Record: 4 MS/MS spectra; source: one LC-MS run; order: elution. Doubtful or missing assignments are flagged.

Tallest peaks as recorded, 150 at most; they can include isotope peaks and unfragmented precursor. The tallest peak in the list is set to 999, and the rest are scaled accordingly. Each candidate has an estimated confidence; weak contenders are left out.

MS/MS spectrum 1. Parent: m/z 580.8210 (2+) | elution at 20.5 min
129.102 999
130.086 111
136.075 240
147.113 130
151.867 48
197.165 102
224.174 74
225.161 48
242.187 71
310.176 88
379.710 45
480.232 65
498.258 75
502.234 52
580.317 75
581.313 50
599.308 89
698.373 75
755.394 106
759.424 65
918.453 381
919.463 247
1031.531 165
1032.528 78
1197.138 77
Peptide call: KLYGVTSTYK via the M+1 peak 99%
Elemental formula: C54H86N12O16
Backbone bonds with an ion: 8 of 9
Marked peaks: 129.102 y1-18, 918.453 y8, 919.463 y8 M+1, 136.075 immonium Y, 1031.531 y9, 147.113 y1, 130.086 y1-17, 755.394 y7, 599.308 y5, 310.176 y2, 1032.528 y9 M+1, 698.373 y6, 498.258 y4, 224.174 b2-18, 242.187 b2, 225.161 b2-17

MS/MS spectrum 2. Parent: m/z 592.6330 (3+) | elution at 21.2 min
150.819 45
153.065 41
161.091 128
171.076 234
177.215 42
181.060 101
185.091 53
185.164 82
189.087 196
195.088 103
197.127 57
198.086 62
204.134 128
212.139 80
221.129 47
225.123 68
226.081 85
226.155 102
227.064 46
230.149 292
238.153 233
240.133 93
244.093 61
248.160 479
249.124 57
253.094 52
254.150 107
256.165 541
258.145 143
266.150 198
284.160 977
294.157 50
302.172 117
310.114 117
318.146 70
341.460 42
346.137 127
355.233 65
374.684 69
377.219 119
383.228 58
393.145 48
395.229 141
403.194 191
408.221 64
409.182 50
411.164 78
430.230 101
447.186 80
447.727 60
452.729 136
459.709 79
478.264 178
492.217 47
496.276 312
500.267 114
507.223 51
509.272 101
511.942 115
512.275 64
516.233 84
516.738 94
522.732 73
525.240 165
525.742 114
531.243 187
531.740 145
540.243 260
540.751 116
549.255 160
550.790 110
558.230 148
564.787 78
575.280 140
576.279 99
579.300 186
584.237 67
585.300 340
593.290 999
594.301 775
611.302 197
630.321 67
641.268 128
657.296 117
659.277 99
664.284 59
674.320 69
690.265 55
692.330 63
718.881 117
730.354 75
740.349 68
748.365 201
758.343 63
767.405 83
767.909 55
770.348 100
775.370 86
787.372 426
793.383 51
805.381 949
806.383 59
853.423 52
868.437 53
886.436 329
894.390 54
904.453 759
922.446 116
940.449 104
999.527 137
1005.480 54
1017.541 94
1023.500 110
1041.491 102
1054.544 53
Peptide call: ANAWKSTLVGHDTFTK 90%
Elemental formula: C80H122N22O24
Backbone bonds with an ion: 8 of 15
Cleavage: one end was not made by the enzyme
Marked peaks: 284.160 STL-18 internal, 805.381 y7, 594.301 y11-18^2, 904.453 y8, 248.160 y2, 787.372 y7-18, 886.436 y8-18, 496.276 y4, 230.149 y2-18, 171.076 ST-18 internal, 748.365 y6, 611.302 y5, 189.087 ST internal, 403.194 y7^2, 478.264 y4-18, 395.229 y3, 999.527 y9-18, 452.729 y8^2, 161.091 ST-28 internal, 377.219 y3-18, 302.172 STL internal, 310.114 GHD internal, 500.267 y9-18^2, 550.790 y10-18^2, 195.088 GH internal, 509.272 y9^2, 1017.541 y9, 411.164 GHDT internal, 730.354 y6-18, 374.684 y6^2, 806.383 y7 M+1, 249.124 TF internal, 253.094 HD internal, 294.157 VGH internal, 409.182 VGHD internal, 221.129 TF-28 internal

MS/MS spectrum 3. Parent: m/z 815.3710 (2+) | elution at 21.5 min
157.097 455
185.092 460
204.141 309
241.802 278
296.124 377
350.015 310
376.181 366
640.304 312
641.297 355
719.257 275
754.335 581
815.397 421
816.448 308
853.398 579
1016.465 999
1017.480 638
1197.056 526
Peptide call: PSENSVYVNTYNDK 90%
Elemental formula: C70H104N18O27
Backbone bonds with an ion: 6 of 13
Marked peaks: 1016.465 y8, 754.335 y6, 853.398 y7, 185.092 b2, 157.097 a2, 296.124 b3-18, 376.181 y3, 640.304 y5

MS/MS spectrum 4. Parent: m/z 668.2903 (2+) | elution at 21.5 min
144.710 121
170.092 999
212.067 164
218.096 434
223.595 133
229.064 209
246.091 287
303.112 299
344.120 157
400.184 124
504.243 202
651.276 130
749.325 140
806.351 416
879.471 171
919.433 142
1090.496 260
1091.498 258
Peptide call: NMGNLGNMN(+0.98)NQK 40% / NMGNLGNMNN(+0.98)QK 30% / NMGNLGNMNNQ(+0.98)K 20% / NMGNLGN(+0.98)MNNQK 5%
Marked peaks (first sequence): 218.096 a2, 806.351 y7, 303.112 b3, 246.091 b2, 1090.496 y10, 1091.498 y10 M+1, 229.064 b2-17, 504.243 y4, 919.433 y8, 749.325 y6

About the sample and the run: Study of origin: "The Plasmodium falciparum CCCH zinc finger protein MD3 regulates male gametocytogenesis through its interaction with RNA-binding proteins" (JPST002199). BioID proximity labelling in gametocytes, streptavidin enrichment of biotinylated proteins, then LC-MS/MS proteomics. Recorded for this sample: organism: Plasmodium falciparum. The proteins underwent trypsin digestion. Precursor fragmentation: HCD.